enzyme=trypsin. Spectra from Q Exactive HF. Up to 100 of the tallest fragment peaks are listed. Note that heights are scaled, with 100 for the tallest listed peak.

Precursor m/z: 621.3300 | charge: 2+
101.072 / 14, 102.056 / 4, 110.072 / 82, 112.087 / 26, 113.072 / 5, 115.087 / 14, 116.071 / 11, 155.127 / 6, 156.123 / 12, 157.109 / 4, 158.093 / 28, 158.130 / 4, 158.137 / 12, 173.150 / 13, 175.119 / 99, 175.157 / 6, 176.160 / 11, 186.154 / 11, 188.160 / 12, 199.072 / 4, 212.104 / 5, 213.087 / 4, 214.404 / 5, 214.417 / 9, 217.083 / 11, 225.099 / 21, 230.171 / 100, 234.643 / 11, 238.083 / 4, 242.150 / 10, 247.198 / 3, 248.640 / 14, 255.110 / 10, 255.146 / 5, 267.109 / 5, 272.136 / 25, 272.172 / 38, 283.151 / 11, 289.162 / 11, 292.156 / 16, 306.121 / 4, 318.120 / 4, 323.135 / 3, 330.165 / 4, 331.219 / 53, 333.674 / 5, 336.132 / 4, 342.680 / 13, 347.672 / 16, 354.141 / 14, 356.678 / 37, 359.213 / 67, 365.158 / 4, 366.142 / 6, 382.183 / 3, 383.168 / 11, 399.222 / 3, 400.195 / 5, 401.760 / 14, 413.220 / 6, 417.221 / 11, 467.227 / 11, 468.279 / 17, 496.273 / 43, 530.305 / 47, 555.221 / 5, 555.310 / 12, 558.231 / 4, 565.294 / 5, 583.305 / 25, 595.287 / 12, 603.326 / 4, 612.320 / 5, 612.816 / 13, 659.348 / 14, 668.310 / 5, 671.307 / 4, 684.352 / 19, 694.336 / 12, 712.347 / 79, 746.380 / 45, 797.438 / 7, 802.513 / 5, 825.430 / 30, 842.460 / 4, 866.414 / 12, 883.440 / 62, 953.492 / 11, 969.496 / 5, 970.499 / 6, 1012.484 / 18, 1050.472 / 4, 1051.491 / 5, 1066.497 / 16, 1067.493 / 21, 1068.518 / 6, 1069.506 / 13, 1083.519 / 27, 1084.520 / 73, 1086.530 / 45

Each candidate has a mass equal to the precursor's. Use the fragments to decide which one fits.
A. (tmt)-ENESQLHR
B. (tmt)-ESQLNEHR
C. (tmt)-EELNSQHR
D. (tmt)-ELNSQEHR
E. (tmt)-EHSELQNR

E, (tmt)-EHSELQNR. Matched fragment ions of the b and y series: 3 for A, 3 for B, 3 for C, 3 for D and 15 for E.

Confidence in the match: 99%
Fragment matches: 101.072 is imm Q | 102.056 is imm E | 110.072 is imm H | 112.087 is imm R-NH3 | 157.109 is y1-H2O | 158.093 is y1-NH3 | 175.119 is y1 | 199.072 is internal SE-H2O | 217.083 is internal SE | 225.099 is internal HS | 230.171 is intact tag | 242.150 is internal LQ | 272.136 is y2-NH3 | 289.162 is y2 | 330.165 is internal SEL | 331.219 is a1 | 336.132 is internal HSE-H2O | 347.672 is b4-H2O 2+ | 354.141 is internal HSE | 356.678 is b4 2+ | 359.213 is b1 | 400.195 is y3-NH3 | 413.220 is b5 2+ | 417.221 is y3 | 467.227 is internal HSEL | 468.279 is a2 | 496.273 is b2 | 530.305 is y4 | 555.310 is a3 | 565.294 is b3-H2O | 583.305 is b3 | 612.320 is p-H2O 2+ | 612.816 is p-NH3 2+ | 659.348 is y5 | 684.352 is a4 | 694.336 is b4-H2O | 712.347 is b4 | 746.380 is y6 | 797.438 is a5 | 825.430 is b5 | 866.414 is y7-NH3 | 883.440 is y7 | 953.492 is b6